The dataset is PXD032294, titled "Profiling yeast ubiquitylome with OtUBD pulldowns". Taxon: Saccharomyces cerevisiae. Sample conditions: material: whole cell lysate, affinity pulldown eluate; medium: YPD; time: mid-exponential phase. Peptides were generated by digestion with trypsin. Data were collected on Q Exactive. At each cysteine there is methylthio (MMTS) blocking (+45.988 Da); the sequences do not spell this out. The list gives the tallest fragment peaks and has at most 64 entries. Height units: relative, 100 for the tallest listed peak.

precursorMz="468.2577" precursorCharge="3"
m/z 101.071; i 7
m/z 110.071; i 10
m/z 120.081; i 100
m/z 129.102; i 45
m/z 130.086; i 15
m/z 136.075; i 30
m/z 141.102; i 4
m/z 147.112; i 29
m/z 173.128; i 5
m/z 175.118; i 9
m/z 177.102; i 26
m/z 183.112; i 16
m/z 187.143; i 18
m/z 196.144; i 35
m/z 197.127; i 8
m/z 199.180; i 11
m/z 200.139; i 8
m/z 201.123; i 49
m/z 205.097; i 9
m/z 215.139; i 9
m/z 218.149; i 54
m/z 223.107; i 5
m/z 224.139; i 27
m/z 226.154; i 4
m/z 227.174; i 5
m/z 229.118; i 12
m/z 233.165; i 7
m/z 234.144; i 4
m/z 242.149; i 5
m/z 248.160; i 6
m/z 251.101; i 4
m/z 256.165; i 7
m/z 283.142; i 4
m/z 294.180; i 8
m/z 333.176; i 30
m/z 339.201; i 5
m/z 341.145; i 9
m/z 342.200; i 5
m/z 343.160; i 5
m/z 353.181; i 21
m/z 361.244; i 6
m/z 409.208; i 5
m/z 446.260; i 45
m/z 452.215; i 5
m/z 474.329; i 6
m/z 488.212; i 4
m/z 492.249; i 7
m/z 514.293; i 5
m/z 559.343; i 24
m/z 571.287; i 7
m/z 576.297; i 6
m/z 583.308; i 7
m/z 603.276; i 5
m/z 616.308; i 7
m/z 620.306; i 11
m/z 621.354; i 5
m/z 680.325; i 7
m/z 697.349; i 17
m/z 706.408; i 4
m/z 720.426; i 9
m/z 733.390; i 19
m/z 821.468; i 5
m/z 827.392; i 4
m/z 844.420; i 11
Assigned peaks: y1 +K at 147.112; y2 +A at 218.149; y3 +D at 333.176; y4 +I at 446.260; y5 +L at 559.343; y6 +F at 706.408; b2 +DL at 229.118; b5 +KPE at 583.308; b6 +N at 697.349; b7 +F at 844.420; y1-H2O at 129.102; y1-NH3 at 130.086; y2-H2O at 200.139; b3-H2O at 339.201; b6-NH3 at 680.325; b7-NH3 at 827.392; a2 at 201.123; internal-LI-CO at 199.180; internal-KP at 226.154; internal-LI at 227.174; internal-PEN at 341.145; internal-LID at 342.200; internal-PENF at 488.212; Imm-F at 120.081
Proposed peptide: DLKPENFLIDAK - firm
Modifications: none
Formula: C64H103N15O20
Monoisotopic mass: 1401.7504 Da
Precursor mass error: +0.6 ppm
Bond coverage: 8 of 11
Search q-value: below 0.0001
Taxon: Saccharomyces cerevisiae
Neutral mass: 1401.751 Da